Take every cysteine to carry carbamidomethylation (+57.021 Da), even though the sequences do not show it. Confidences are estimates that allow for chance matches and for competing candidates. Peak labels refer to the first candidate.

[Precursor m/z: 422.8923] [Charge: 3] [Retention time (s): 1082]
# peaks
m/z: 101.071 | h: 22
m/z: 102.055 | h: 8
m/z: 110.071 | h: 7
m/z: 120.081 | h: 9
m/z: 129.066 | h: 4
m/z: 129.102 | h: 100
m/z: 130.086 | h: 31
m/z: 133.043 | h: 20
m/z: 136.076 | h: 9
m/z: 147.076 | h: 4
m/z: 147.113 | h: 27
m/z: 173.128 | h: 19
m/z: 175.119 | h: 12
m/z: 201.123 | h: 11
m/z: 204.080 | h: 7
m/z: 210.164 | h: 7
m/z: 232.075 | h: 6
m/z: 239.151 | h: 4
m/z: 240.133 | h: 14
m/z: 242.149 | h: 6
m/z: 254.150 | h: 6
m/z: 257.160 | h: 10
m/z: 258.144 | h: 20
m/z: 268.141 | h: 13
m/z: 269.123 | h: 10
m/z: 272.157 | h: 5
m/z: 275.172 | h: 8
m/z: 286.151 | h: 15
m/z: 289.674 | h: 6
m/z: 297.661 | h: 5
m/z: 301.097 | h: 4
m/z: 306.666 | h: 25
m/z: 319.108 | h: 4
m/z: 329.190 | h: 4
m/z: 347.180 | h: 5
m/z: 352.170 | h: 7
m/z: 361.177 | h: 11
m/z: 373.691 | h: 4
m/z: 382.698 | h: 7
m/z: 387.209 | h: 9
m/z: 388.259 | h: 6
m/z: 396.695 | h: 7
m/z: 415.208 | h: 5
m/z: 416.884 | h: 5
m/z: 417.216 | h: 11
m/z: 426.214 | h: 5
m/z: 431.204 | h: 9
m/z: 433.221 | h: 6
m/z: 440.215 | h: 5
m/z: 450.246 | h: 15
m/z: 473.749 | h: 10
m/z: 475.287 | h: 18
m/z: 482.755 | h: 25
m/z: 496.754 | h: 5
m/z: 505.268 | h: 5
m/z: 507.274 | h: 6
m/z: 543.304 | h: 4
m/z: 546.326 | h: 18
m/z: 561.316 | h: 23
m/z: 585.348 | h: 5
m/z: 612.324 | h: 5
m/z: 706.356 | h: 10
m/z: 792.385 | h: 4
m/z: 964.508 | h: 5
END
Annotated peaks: 147.113 y(1) +K | 275.172 y(2) +Q | 388.259 y(3) +L | 475.287 y(4) +S | 546.326 y(5) +A | 706.356 y(6) +C | 286.151 b(2) +ER | 433.221 b(3) +F | 561.316 b(4) +K | 361.177 b(5) 2+ +C | 792.385 b(6) +A | 396.695 b(6) 2+ | 440.215 b(7) 2+ +S | 496.754 b(8) 2+ +L | 129.102 y(1)-H2O | 130.086 y(1)-NH3 | 257.160 y(2)-H2O | 258.144 y(2)-NH3 | 482.755 y(8)-NH3 2+ | 268.141 b(2)-H2O | 269.123 b(2)-NH3 | 415.208 b(3)-H2O | 543.304 b(4)-H2O | 272.157 b(4)-H2O 2+ | 352.170 b(5)-H2O 2+ | 431.204 b(7)-H2O 2+ | 102.055 a(1) | 417.216 precursor-NH3 3+ | 173.128 SL-CO internal | 201.123 SL internal | 204.080 CA-CO internal | 232.075 CA internal | 242.149 LQ internal | 301.097 CAS-H2O internal | 319.108 CAS internal | 101.071 imm Q | 120.081 imm F | 133.043 imm C(cam)
Shortlist: {"ERFKCASLQK": "firm"}
Formula: C54H91N17O16S
Monoisotopic mass: 1265.6550 Da
Share of listed intensity explained: 73%
Bond coverage: 8 of 9

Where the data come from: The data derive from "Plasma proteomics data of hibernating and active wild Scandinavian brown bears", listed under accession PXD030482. Sample origin: Ursus arctos arctos. Recorded for this sample: material: blood plasma (EDTA); extract: 50K MWCO filter permeate. Enzymatic digestion was performed using trypsin. Acquired on Q Exactive HF with HCD.